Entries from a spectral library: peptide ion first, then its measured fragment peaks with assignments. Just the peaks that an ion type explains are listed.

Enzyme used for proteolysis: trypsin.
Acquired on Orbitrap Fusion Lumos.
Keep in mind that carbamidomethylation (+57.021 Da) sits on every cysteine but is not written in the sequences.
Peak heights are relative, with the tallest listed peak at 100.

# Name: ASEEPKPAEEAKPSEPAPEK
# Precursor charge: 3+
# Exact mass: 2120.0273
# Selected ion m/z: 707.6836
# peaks
[159.076, 4] "b2+", [169.097, 5] "int(PA)",
[185.092, 8] "int(PS)", [199.108, 5] "int(EP-CO)",
[200.139, 4] "int(AK)", [226.155, 30] "int(PK)",
[227.103, 12] "int(EP)", [241.081, 4] "int(EE-H2O)",
[258.144, 4] "y2-H2O+", [259.093, 5] "int(EE)",
[270.108, 14] "b3-H2O+", [276.156, 5] "y2+",
[288.119, 5] "b3+", [296.124, 7] "int(PSE-H2O)",
[298.140, 8] "int(PAE)", [314.135, 11] "int(PSE)",
[355.197, 6] "y3-H2O+", [373.208, 55] "y3+",
[417.161, 4] "b4+", [427.183, 10] "int(PAEE)",
[444.246, 5] "y4+", [482.225, 11] "int(PSEPA)",
[498.220, 15] "int(PAEEA)", [523.288, 8] "y5-H2O+",
[541.298, 40] "y5+", [626.314, 15] "int(PAEEAK)",
[634.318, 4] "b12++", [652.330, 17] "y6-H2O+",
[670.344, 5] "y6+", [757.371, 13] "y7+",
[810.401, 5] "b8+", [836.413, 6] "y8-H2O+",
[854.423, 100] "y8+", [939.441, 12] "b9+",
[982.516, 7] "y9+", [1053.546, 5] "y10+",
[1068.487, 8] "b10+", [1139.518, 14] "b11+",
[1164.580, 6] "y11-H2O+", [1267.618, 6] "b12+",
[1479.728, 47] "y14+", [1607.811, 4] "y15+",
[1704.870, 9] "y16+", [1748.833, 5] "b17+"
Estimated confidence: 0.99